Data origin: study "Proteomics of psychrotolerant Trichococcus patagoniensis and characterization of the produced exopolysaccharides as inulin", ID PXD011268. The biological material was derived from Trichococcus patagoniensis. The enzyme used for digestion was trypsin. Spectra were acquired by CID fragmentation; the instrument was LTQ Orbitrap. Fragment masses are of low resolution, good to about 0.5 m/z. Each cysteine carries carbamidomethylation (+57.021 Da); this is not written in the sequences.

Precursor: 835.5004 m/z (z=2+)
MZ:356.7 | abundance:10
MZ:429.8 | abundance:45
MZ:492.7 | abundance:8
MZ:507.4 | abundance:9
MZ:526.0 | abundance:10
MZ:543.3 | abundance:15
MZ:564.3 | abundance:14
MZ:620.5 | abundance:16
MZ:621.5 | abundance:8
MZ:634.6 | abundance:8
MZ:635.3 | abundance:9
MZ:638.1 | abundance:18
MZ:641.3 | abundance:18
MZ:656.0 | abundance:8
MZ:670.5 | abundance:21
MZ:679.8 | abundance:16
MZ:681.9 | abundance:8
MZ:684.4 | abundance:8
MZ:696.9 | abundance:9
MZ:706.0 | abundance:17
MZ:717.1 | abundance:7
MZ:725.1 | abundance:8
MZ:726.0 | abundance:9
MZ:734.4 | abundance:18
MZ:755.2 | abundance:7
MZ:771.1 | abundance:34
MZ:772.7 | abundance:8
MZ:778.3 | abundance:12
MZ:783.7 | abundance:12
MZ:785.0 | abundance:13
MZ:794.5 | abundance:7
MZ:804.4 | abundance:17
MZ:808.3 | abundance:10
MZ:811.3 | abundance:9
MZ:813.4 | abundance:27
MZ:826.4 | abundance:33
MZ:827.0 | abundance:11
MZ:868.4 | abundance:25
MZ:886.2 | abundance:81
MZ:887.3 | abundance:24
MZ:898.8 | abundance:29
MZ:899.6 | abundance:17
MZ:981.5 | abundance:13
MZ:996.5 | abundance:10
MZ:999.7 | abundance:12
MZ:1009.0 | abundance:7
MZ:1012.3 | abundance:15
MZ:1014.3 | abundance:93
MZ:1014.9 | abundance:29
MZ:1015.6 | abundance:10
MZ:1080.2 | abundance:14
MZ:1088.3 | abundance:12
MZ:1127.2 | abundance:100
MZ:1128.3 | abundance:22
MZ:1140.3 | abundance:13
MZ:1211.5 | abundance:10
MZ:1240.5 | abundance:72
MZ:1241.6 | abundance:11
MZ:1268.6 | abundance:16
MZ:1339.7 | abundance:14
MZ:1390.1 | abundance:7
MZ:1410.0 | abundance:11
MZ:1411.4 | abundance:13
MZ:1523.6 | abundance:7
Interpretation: TTQVILKDIQQAALK
Posterior probability: 0.99
Calculated monoisotopic mass: 1668.9774 Da | Mass error: +5.3 ppm | Matched intensity: 57% | Bonds covered: 12 of 14 | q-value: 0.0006 | Protein's organism: Trichococcus patagoniensis | Measured neutral mass: 1668.986 Da
Labelled peaks:
MZ:356.7 | abundance:10 | assignment:unassigned
MZ:429.8 | abundance:45 | assignment:b4
MZ:492.7 | abundance:8 | assignment:unassigned
MZ:507.4 | abundance:9 | assignment:unassigned
MZ:526.0 | abundance:10 | assignment:b5-NH3
MZ:543.3 | abundance:15 | assignment:b5
MZ:564.3 | abundance:14 | assignment:y10++
MZ:620.5 | abundance:16 | assignment:unassigned
MZ:621.5 | abundance:8 | assignment:unassigned
MZ:634.6 | abundance:8 | assignment:unassigned
MZ:635.3 | abundance:9 | assignment:unassigned
MZ:638.1 | abundance:18 | assignment:b6-H2O
MZ:641.3 | abundance:18 | assignment:unassigned
MZ:656.0 | abundance:8 | assignment:b6
MZ:670.5 | abundance:21 | assignment:unassigned
MZ:679.8 | abundance:16 | assignment:unassigned
MZ:681.9 | abundance:8 | assignment:unassigned
MZ:684.4 | abundance:8 | assignment:unassigned
MZ:696.9 | abundance:9 | assignment:unassigned
MZ:706.0 | abundance:17 | assignment:unassigned
MZ:717.1 | abundance:7 | assignment:unassigned
MZ:725.1 | abundance:8 | assignment:y13-H2O++
MZ:726.0 | abundance:9 | assignment:unassigned
MZ:734.4 | abundance:18 | assignment:y13++
MZ:755.2 | abundance:7 | assignment:unassigned
MZ:771.1 | abundance:34 | assignment:y7
MZ:772.7 | abundance:8 | assignment:unassigned
MZ:778.3 | abundance:12 | assignment:unassigned
MZ:783.7 | abundance:12 | assignment:unassigned
MZ:785.0 | abundance:13 | assignment:y14++
MZ:794.5 | abundance:7 | assignment:unassigned
MZ:804.4 | abundance:17 | assignment:unassigned
MZ:808.3 | abundance:10 | assignment:unassigned
MZ:811.3 | abundance:9 | assignment:unassigned
MZ:813.4 | abundance:27 | assignment:unassigned
MZ:826.4 | abundance:33 | assignment:prec-H2O++
MZ:827.0 | abundance:11 | assignment:unassigned
MZ:868.4 | abundance:25 | assignment:unassigned
MZ:886.2 | abundance:81 | assignment:y8
MZ:887.3 | abundance:24 | assignment:y8 iso1
MZ:898.8 | abundance:29 | assignment:unassigned
MZ:899.6 | abundance:17 | assignment:unassigned
MZ:981.5 | abundance:13 | assignment:unassigned
MZ:996.5 | abundance:10 | assignment:unassigned
MZ:999.7 | abundance:12 | assignment:unassigned
MZ:1009.0 | abundance:7 | assignment:unassigned
MZ:1012.3 | abundance:15 | assignment:b9
MZ:1014.3 | abundance:93 | assignment:y9
MZ:1014.9 | abundance:29 | assignment:unassigned
MZ:1015.6 | abundance:10 | assignment:unassigned
MZ:1080.2 | abundance:14 | assignment:unassigned
MZ:1088.3 | abundance:12 | assignment:unassigned
MZ:1127.2 | abundance:100 | assignment:y10
MZ:1128.3 | abundance:22 | assignment:y10 iso1
MZ:1140.3 | abundance:13 | assignment:b10
MZ:1211.5 | abundance:10 | assignment:unassigned
MZ:1240.5 | abundance:72 | assignment:y11
MZ:1241.6 | abundance:11 | assignment:y11 iso1
MZ:1268.6 | abundance:16 | assignment:b11
MZ:1339.7 | abundance:14 | assignment:y12
MZ:1390.1 | abundance:7 | assignment:unassigned
MZ:1410.0 | abundance:11 | assignment:unassigned
MZ:1411.4 | abundance:13 | assignment:unassigned
MZ:1523.6 | abundance:7 | assignment:b14